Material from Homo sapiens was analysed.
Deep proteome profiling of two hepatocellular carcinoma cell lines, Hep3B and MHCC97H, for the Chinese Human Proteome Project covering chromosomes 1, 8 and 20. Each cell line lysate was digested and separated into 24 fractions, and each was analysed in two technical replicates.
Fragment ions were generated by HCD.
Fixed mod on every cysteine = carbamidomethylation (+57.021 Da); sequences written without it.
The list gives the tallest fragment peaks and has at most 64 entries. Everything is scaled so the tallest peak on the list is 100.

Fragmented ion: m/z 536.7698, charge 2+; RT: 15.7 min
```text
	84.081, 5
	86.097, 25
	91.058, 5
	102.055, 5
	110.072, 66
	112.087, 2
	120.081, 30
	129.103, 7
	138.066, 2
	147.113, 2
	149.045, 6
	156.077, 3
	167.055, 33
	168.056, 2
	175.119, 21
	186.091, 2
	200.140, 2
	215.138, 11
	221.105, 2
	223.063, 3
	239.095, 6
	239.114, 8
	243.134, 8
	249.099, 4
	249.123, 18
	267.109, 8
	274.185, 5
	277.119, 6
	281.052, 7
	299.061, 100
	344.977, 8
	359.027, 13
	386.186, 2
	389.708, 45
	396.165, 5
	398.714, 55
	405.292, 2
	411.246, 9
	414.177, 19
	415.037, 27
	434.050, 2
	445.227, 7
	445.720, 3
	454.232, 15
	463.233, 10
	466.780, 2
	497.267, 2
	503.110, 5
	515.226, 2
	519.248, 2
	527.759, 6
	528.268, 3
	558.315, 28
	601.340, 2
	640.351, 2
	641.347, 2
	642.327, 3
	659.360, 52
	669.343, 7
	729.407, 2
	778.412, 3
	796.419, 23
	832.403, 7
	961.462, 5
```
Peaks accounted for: y1 = 175.12 | y2 = 274.19 | y3 = 411.25 | y4 = 558.32 | y5 = 659.36 | y6 = 796.42 | y6^2 = 398.71 | y7^2 = 463.23 | b2 = 277.12 | b3 = 414.18 | b4 = 515.23 | y5-H2O = 641.35 | y5-NH3 = 642.33 | y6-H2O = 778.41 | y6-H2O^2 = 389.71 | y7-H2O^2 = 454.23 | b3-H2O = 396.17 | a2 = 249.12 | a3 = 386.19 | precursor-H2O^2 = 527.76 | internal-HT-H2O = 221.11 | internal-HT = 239.11 | internal-EH-H2O = 249.10 | internal-EH = 267.11 | E immonium = 102.06 | H immonium = 110.07 | R-NH3 immonium = 112.09 | F immonium = 120.08
Possible sequences:
#1 FEHTFHVR	near certain, 99%
Modified residues: none
Formula: C50H69N15O12
Precursor error: +0.0 ppm
Intensity explained: 58%
Protein's organism: Homo sapiens
Neutral mass: 1071.525 Da
Order not shown by the fragments: none